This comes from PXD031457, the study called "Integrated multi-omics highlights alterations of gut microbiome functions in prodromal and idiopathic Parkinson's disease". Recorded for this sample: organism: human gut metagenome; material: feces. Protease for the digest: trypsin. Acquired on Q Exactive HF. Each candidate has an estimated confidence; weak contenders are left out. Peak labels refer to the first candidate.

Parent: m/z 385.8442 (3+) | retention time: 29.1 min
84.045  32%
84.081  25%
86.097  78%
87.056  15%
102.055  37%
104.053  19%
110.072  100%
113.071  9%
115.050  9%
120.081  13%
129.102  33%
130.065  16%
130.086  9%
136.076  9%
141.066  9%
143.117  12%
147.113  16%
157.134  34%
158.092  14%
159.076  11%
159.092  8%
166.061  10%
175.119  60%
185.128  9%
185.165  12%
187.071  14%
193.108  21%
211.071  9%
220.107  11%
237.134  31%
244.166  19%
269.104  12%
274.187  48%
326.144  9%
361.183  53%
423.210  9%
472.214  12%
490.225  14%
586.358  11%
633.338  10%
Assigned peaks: 175.119 y1 | 361.183 y3 | 490.225 y4 | 237.134 b2 | 423.210 b3 | 158.092 y1-NH3 | 472.214 y4-H2O | 84.045 imm(E-H2O) | 102.055 imm(E) | 110.072 imm(H) | 159.092 imm(W)
Possible sequences:
#1 VHWEGGEGER [99%]
Modifications: none; Formula: C49H70N16O17; Theoretical neutral mass: 1154.5105 Da; Share of listed intensity explained: 42%; Cleavages seen: 5 of 9; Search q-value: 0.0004; Order not shown by the fragments: V1-H2, E4-G6, G8-E9